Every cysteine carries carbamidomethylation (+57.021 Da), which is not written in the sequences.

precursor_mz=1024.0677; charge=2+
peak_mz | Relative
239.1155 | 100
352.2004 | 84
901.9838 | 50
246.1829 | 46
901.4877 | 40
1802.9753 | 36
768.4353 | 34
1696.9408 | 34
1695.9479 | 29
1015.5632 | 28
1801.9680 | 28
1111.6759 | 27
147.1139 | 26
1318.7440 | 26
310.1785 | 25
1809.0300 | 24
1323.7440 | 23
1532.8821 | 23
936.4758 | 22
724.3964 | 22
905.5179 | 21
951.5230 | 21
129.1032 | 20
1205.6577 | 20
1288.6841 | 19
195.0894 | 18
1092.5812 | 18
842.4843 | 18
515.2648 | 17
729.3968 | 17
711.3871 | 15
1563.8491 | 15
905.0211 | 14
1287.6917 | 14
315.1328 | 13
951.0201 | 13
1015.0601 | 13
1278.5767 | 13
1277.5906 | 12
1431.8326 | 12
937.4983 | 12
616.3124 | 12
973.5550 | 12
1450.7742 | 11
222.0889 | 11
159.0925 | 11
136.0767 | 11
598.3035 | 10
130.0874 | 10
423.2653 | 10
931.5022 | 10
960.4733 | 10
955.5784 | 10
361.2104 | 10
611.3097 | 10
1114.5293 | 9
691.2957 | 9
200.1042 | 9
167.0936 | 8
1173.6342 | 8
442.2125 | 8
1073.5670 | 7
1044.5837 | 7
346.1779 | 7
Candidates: {"THLYTLILRPDLSYDVK": "99%"}
Formula: C95H151N23O27; Monoisotopic mass: 2046.1150 Da; Precursor error: +2.9 ppm; Observed mass: 2046.121 Da
Peak assignments: y1-H2O (129.1032), y1-NH3 (130.0874), imm(Y) (136.0767), y1 (147.1139), b2 (239.1155), y2 (246.1829), b3 (352.2004), y3 (361.2104), b4 (515.2648), b5-H2O (598.3035), y5 (611.3097), b5 (616.3124), PDLSYD internal (691.2957), b6-H2O (711.3871), y6 (724.3964), b6 (729.3968), b7 (842.4843), b15²⁺ (901.4877), b15²⁺ iso1 (901.9838), y15²⁺ (905.0211), y15²⁺ iso1 (905.5179), y8 (936.4758), b16²⁺ (951.0201), b16²⁺ iso1 (951.5230), b8 (955.5784), y16²⁺ (973.5550), prec-H2O²⁺ (1015.0601), prec-NH3²⁺ (1015.5632), y9 (1092.5812), b9 (1111.6759), y10 (1205.6577), y11 (1318.7440), b11 (1323.7440), y12 (1431.8326), y13 (1532.8821), y14 (1695.9479), y14 iso1 (1696.9408), b15 (1801.9680), b15 iso1 (1802.9753), y15 (1809.0300)

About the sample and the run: Species: Homo sapiens. Fragmentation type: HCD.